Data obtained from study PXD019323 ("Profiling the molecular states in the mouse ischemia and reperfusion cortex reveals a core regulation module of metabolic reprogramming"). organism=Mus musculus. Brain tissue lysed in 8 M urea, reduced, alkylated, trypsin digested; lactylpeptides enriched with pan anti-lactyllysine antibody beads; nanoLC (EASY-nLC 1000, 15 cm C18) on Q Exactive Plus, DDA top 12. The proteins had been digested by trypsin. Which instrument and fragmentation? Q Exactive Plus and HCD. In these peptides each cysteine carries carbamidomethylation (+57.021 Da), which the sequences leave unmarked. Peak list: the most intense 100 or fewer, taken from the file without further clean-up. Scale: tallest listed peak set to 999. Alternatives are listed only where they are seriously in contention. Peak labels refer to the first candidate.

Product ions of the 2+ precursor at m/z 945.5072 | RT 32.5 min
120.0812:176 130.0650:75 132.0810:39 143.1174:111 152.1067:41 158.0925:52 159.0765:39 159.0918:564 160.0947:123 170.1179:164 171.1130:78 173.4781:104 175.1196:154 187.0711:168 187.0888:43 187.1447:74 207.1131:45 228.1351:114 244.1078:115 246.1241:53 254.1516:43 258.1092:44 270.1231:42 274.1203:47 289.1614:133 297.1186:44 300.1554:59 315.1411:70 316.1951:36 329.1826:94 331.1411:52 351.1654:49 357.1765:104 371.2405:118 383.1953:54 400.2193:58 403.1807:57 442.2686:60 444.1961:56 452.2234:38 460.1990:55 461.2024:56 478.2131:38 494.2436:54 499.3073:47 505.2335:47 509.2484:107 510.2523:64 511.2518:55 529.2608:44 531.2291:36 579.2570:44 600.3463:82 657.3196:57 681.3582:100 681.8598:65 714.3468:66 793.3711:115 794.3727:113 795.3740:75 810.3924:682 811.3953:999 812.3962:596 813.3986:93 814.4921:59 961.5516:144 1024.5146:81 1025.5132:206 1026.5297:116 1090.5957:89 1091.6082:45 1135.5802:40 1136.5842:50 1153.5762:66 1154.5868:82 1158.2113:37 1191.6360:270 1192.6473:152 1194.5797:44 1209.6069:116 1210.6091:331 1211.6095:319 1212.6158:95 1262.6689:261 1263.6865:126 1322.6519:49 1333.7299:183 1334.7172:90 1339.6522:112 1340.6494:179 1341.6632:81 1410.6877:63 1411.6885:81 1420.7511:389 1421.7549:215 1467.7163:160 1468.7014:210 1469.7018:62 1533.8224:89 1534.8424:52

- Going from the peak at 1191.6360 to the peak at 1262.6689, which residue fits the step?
  The spacing comes out at 71.0329. That corresponds to alanine (A), residue mass 71.0371.

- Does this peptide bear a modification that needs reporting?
  Yes, modified as follows: hydroxyisobutyrylation on K12.

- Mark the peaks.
  175.1196 is y1, 371.2405 is y3, 499.3073 is y4, 600.3463 is y5, 814.4921 is y6, 961.5516 is y7, 1090.5957 is y8, 1191.6360 is y9, 1262.6689 is y10, 1333.7299 is y11, 1420.7511 is y12, 1533.8224 is y13, 171.1130 is b2, 228.1351 is b3, 357.1765 is b4, 158.0925 is y1-NH3, 681.3582 is b8-H2O, 143.1174 is a2, 329.1826 is a4, 300.1554 is internal LGE, 120.0812 is immonium F, 1091.6082 is y8 isotope, 1192.6473 is y9 isotope, 1421.7549 is y12 isotope

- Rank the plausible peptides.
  {"GLGEISAATEFK(+86.04)TQPVR": "probable, 90%"}

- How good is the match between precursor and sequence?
  m/z calculated: 945.5020. Resulting error: +5.5 ppm.

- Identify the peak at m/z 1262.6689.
  What appears at m/z 1262.6689 is y10, namely the last 10 residues (ATEFKTQPVR), charge 1+.

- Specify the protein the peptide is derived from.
  Neural cell adhesion molecule 1 (Ncam1, P13595), residues 584 to 600.